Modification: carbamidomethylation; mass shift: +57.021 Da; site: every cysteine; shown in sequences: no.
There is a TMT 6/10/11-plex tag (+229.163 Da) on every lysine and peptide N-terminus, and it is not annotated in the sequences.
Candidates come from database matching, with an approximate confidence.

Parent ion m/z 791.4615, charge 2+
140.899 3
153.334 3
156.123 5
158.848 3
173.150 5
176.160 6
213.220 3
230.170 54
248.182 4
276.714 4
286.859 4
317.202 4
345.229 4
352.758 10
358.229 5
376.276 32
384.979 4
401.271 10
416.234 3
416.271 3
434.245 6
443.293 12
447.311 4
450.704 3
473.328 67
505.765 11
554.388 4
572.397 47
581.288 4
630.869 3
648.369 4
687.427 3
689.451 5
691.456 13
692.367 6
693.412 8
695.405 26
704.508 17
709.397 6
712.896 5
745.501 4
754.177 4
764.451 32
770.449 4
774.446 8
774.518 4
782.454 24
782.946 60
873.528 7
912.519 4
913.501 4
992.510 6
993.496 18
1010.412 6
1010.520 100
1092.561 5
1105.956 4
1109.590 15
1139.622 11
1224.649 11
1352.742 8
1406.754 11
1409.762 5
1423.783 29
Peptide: GRHEVSDVPK (very high)
Elemental formula: C63[13C]8H118N18[15N]2O20 | Precursor error: +2.8 ppm | Precursor neutral mass: 1580.908 Da | Order taken from the database: H3-E4
Peak labels: 230.170 (whole tag), 376.276 (y(1)), 443.293 (b(2)), 473.328 (y(2)), 505.765 (b(7)(2+)), 554.388 (y(3)-H2O), 572.397 (y(3)), 648.369 (y(9)(2+)), 687.427 (y(4)), 692.367 (b(4)-NH3), 709.397 (b(4)), 774.446 (y(5)), 782.454 (prec-H2O(2+)), 782.946 (prec-NH3(2+)), 873.528 (y(6)), 992.510 (b(7)-H2O), 993.496 (b(7)-NH3), 1010.520 (b(7)), 1092.561 (b(8)-NH3), 1109.590 (b(8)), 1139.622 (y(8))

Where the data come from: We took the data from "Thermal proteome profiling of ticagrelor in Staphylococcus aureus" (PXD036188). The origin of the sample is Staphylococcus aureus. Cells or lysate treated with ticagrelor doses, heated across a temperature range; soluble protein collected, processed by modified SP3, trypsin-digested, TMT-labelled, analysed by shotgun LC-MS/MS on a Q Exactive Orbitrap. The sample: tmt mix: ticagrelor doses and temperatures (2D thermal proteome profiling). Proteins were cut into peptides with trypsin. Instrument used: Q Exactive.